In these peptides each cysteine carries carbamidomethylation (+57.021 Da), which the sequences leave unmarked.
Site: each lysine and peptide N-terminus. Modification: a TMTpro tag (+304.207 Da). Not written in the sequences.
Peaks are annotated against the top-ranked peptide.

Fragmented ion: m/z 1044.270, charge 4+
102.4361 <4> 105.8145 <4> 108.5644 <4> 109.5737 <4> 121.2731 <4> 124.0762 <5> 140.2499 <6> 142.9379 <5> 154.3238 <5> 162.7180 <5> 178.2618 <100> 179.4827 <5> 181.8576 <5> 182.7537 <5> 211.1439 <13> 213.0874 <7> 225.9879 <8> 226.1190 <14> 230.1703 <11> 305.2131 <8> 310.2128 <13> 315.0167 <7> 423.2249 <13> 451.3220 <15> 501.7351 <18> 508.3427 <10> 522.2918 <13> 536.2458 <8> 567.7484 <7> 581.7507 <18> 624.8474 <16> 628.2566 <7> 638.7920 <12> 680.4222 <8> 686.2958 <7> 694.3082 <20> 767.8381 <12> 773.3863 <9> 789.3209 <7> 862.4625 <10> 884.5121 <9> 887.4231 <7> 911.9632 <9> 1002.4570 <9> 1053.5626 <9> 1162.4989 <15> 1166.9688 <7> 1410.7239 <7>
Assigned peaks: y1 +K = 451.3220; y2 +G = 508.3427; y5 +TFQ = 884.5121; b4 = 773.3863; b6 +DN = 1002.4570; b6^2 = 501.7351; b7 +C = 1162.4989; b7^2 = 581.7507; b9^2 +PQ = 694.3082; b10^2 +F = 767.8381; PLV internal = 310.2128; PDPL internal = 423.2249; PDPLV internal = 522.2918; intact tag = 305.2131
Rank 1: AHMEDNCPQFLAPDPLVIPMNHETEVTFQGK, probability 90%
Modifications: only the fixed ones
Calculated mass: 4173.0619 Da
Explained intensity: 34%
Bond coverage: 8 of 30
Precursor neutral mass: 4173.051 Da

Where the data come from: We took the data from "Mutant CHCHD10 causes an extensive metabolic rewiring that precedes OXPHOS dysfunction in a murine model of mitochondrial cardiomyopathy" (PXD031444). Sampled organism(s): Mus musculus. Recorded for this sample: material: heart. The digesting enzyme was trypsin. The fragmentation method was HCD, and the measurements were made on Orbitrap Fusion Lumos.